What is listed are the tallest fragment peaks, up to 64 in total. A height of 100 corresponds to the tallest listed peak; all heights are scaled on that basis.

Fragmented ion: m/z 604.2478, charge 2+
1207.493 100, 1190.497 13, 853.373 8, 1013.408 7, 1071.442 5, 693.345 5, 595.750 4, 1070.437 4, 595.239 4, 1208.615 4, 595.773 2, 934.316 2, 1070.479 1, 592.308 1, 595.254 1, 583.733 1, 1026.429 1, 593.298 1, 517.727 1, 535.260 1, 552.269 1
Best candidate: HGC[Carbamidomethyl]C[Carbamidomethyl]TSC[Carbamidomethyl]AVR
P(correct): 90%
Molecular formula: C44H74N18O16S3 | Monoisotopic mass: 1206.4692 Da | Precursor error: +9.8 ppm | Matched intensity: 19% | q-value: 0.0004 | Organism: Arabidopsis thaliana
Assignments: [(853.373, "y7"), (1013.408, "y8"), (1071.442, "y9 isotope"), (693.345, "y6"), (1070.437, "y9"), (595.239, "parent-H2O++")]

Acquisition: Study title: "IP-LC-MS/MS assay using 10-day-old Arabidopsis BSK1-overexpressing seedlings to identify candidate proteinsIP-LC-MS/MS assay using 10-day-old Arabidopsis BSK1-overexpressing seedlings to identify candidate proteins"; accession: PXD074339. The sample derives from Arabidopsis thaliana. The peptides come from proteins digested with trypsin. Mass spectrometer: timsTOF Pro. Fragmentation method: CID.